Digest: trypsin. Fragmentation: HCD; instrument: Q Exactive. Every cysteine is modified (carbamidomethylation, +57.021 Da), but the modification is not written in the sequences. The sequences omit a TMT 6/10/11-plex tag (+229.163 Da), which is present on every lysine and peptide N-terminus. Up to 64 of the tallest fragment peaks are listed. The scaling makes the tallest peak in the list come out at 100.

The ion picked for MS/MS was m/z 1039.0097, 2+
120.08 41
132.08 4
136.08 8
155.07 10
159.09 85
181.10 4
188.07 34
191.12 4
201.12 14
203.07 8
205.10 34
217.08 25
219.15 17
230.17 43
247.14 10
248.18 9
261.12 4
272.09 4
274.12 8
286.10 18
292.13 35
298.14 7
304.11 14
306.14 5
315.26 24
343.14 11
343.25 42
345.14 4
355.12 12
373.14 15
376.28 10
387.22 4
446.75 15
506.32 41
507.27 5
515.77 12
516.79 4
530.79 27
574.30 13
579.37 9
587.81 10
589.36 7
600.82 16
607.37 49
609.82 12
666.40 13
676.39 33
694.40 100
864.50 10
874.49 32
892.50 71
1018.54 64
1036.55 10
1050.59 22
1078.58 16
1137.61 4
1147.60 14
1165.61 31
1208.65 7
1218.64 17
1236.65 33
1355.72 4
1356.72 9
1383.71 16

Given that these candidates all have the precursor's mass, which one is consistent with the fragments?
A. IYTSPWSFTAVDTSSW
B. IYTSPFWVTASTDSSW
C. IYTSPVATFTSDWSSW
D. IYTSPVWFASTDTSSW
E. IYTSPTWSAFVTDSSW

Final answer: E, IYTSPTWSAFVTDSSW.

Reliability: confident
Explained peaks:
m/z 205.10: y1
m/z 292.13: y2
m/z 343.25: b1
m/z 506.32: b2
m/z 607.37: b3
m/z 694.40: b4
m/z 892.50: b6
m/z 1078.58: b7
m/z 1165.61: b8
m/z 1236.65: b9
m/z 1383.71: b10
m/z 274.12: y2-H2O
m/z 589.36: b3-H2O
m/z 676.39: b4-H2O
m/z 874.49: b6-H2O
m/z 1147.60: b8-H2O
m/z 1218.64: b9-H2O
m/z 315.26: a1
m/z 579.37: a3
m/z 666.40: a4
m/z 864.50: a6
m/z 1050.59: a7
m/z 1137.61: a8
m/z 1208.65: a9
m/z 1355.72: a10
m/z 201.12: int. VT
m/z 203.07: int. DS
m/z 217.08: int. TD
m/z 219.15: int. FV-CO
m/z 247.14: int. FV
m/z 286.10: int. TDS-H2O
m/z 304.11: int. TDS
m/z 306.14: int. SAF
m/z 120.08: immonium F
m/z 136.08: immonium Y
m/z 159.09: immonium W
m/z 230.17: whole tag